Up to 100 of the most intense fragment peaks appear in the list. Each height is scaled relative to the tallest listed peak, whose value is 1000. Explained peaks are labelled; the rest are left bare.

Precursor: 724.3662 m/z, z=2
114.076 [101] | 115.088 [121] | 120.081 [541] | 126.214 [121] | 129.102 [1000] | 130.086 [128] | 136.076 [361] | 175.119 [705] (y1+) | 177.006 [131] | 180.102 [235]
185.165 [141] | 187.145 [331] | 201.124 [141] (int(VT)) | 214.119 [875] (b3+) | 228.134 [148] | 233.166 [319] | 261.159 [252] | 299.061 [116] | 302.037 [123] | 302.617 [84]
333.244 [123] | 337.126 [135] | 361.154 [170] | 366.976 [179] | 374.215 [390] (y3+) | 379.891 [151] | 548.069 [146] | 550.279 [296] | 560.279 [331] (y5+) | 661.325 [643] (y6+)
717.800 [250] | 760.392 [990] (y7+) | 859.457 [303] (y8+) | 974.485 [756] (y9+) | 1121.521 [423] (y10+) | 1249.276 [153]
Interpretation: GGVIM[Oxidation]DVVTADQAR, confident
Modifications: oxidation on M5
Formula: C59H102N18O22S
Calculated monoisotopic mass: 1446.7137 Da
Error: +2.9 ppm
Intensity explained: 49%
Cleavages seen: 9 of 13
Neutral mass: 1446.718 Da

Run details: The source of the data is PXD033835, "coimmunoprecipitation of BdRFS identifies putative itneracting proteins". Sample species: Brachypodium distachyon. The sample: material: leaf; health: healthy; extract: co-immunoprecipitation eluate, in-gel trypsin digest. The proteins had been digested by trypsin. The mass spectrometer was Q Exactive HF. Multiply charged fragments may be listed at their singly charged m/z, since the data were charge-deconvoluted.